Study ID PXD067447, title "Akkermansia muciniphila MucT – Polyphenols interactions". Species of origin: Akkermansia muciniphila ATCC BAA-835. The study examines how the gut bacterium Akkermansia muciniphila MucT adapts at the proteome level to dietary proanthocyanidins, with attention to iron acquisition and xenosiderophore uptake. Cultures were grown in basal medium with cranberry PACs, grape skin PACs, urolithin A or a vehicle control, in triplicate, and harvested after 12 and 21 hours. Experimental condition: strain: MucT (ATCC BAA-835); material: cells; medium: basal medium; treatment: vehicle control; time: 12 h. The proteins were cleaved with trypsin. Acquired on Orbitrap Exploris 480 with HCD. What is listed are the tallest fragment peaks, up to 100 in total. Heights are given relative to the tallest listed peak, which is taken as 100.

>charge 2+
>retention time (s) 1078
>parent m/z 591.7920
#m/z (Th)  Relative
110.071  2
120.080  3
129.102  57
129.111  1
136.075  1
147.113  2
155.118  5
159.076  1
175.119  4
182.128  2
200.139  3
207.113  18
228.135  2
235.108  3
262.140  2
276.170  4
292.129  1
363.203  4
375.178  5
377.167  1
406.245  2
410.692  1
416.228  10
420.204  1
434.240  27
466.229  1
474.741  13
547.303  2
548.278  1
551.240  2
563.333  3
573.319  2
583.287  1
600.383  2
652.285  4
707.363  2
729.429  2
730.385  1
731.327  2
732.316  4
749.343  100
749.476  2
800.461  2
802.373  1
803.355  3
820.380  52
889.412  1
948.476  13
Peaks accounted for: y1 +R = 175.119, y3 +MN = 420.204, y4 +M = 551.240, y5 +T = 652.285, y6 +P = 749.343, y6++ = 375.178, y7 +A = 820.380, y7++ = 410.692, y8 +K = 948.476, y8++ = 474.741, y9++ +F = 548.278, b2 +SF = 235.108, b3 +K = 363.203, b4 +A = 434.240, y6-H2O = 731.327, y6-NH3 = 732.316, y7-H2O = 802.373, y7-NH3 = 803.355, y8-NH3++ = 466.229, b4-H2O = 416.228, a2 = 207.113, a4 = 406.245, int(KA) = 200.139, int(FK) = 276.170, immonium F = 120.080
Peptide call: SFKAPTMMNR (near certain)
PTMs: none
Molecular formula: C50H83N15O14S2
Monoisotopic mass: 1181.5685 Da
Bond coverage: 8 of 9
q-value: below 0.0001
From protein: Vitamin B12-dependent ribonucleotide reductase (Amuc_1970, B2UNR7)
Location: 647-656
Measured neutral mass: 1181.569 Da